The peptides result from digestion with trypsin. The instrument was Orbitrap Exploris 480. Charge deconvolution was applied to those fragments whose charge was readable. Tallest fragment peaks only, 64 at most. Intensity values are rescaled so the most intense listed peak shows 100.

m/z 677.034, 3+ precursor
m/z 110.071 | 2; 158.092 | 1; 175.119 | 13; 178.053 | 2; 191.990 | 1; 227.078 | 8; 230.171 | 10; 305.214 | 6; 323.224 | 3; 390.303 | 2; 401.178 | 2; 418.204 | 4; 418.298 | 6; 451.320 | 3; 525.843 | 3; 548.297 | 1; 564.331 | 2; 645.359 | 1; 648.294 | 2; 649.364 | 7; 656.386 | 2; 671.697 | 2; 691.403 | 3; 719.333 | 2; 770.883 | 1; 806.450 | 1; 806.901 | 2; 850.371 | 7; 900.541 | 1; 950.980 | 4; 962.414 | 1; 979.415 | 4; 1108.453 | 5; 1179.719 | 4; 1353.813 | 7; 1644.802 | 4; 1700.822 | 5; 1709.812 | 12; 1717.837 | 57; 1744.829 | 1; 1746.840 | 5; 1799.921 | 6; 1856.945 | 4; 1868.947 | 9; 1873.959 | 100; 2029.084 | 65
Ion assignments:
mz,ion
175.12,y1
418.20,y3
648.29,y5
719.33,y6
850.37,y7
979.42,y8
1108.45,y9
770.88,y10++
418.30,b1
525.84,b4++
1179.72,b5
691.40,b7++
806.45,b9++
158.09,y1-NH3
401.18,y3-NH3
390.30,a1
2029.08,p
305.21,whole tag
Call: (+304.21)-IAK(+304.21)EEMATENER, probability 99%
Calculated monoisotopic mass: 2028.0807 Da | Intensity explained: 33% | Cleavages seen: 9 of 11 | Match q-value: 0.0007 | Neutral mass: 2028.080 Da | Order not fixed by the main ion series: T8-E9, N10-E11